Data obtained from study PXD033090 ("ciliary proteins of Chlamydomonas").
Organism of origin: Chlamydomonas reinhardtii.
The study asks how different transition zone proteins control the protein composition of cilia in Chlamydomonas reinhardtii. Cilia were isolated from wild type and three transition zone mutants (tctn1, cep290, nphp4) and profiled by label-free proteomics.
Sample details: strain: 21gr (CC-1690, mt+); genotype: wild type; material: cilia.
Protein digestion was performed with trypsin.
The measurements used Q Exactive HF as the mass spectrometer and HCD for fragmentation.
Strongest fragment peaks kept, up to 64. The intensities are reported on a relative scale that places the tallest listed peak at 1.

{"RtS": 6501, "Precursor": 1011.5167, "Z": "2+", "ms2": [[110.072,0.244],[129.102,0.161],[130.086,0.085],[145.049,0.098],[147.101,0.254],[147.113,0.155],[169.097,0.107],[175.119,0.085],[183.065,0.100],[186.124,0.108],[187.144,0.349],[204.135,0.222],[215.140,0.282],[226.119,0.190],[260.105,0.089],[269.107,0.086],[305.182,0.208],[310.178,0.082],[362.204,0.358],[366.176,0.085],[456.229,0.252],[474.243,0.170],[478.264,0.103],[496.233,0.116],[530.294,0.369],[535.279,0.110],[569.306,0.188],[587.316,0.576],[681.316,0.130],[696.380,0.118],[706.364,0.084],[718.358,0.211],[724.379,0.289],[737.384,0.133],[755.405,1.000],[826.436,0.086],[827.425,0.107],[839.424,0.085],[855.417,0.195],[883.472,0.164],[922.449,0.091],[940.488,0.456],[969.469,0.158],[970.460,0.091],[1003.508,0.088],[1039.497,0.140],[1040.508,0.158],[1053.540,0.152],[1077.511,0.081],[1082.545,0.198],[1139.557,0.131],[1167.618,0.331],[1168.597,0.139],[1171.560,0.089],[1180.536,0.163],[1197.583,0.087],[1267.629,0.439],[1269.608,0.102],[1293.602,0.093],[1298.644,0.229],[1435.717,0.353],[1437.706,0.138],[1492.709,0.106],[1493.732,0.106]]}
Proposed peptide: TLMGAIHMNLGGAPAGPAGTGK
Estimated probability: 0.99
PTMs: none; Chemical formula: C86H144N26O26S2; Calculated monoisotopic mass: 2021.0187 Da; Mass error: +0.1 ppm; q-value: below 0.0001; Observed mass: 2021.019 Da
Peak assignments: 110.072 [immonium H], 129.102 [y1-H2O], 130.086 [y1-NH3], 147.113 [y1], 169.097 [internal AP], 186.124 [y2-H2O], 187.144 [a2], 204.135 [y2], 215.140 [b2], 226.119 [internal GAP], 260.105 [internal MGA], 269.107 [internal HM], 305.182 [y3], 362.204 [y4], 456.229 [b5-H2O], 474.243 [b5], 496.233 [internal IHMN], 530.294 [y6], 569.306 [b6-H2O], 587.316 [b6], 706.364 [b7-H2O], 718.358 [b15++], 724.379 [b7], 737.384 [y9-H2O], 755.405 [y9], 826.436 [y10], 827.425 [a8], 855.417 [b8], 883.472 [y11], 940.488 [y12], 969.469 [b9], 1082.545 [b10], 1139.557 [b11], 1167.618 [y14], 1267.629 [b13], 1298.644 [y15], 1435.717 [b15]